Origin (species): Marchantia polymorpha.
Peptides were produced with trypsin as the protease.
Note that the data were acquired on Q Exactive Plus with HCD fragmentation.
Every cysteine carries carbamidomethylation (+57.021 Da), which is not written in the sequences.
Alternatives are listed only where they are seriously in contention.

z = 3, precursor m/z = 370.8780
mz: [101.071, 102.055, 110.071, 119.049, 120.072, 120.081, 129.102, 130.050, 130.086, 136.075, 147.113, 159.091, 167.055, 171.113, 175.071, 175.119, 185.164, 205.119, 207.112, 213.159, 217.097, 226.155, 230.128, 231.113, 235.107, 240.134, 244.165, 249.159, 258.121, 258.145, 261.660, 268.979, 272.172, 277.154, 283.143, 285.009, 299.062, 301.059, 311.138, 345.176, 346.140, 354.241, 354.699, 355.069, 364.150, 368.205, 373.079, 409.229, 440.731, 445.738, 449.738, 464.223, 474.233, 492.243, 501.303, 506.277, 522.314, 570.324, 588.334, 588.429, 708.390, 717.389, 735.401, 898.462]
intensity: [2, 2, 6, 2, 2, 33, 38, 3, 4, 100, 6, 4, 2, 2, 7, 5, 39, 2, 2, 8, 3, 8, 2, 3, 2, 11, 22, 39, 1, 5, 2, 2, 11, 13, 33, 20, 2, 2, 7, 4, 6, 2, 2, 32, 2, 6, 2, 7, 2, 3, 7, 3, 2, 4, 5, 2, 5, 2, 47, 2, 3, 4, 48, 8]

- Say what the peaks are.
  - y1, 147.113
- y2, 244.165
- y4, 501.303
- y5, 588.334
- y6, 735.401
- y6 2+, 368.205
- y7, 898.462
- y7 2+, 449.738
- y8 2+, 506.277
- b2, 213.159
- y1-H2O, 129.102
- y1-NH3, 130.086
- y2-H2O, 226.155
- y5-H2O, 570.324
- y6-H2O, 717.389
- y7-H2O 2+, 440.731
- a2, 185.164
- int. FS-CO, 207.112
- int. FS-H2O, 217.097
- int. FS, 235.107
- int. EK-H2O, 240.134
- int. LY-CO, 249.159
- int. EK, 258.145
- int. LY, 277.154
- int. YF-CO, 283.143
- int. YF, 311.138
- int. SEK, 345.176
- int. FSE-H2O, 346.140
- int. FSE, 364.150
- int. FSEK, 492.243
- immonium E, 102.055
- immonium F, 120.081
- immonium Y, 136.075

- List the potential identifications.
  VLYFSEKPK - secure

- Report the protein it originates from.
  glucose-1-phosphate adenylyltransferase (AXG93_4080s1120, A0A176VWH1), residues 329 to 337.

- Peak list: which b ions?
  b2.

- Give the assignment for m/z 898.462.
  m/z 898.462 is due to y7, that is, the last 7 residues (YFSEKPK), charge 1+.

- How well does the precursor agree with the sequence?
  The theoretical value, m/z 370.8780, yields a relative error of +0.1 ppm.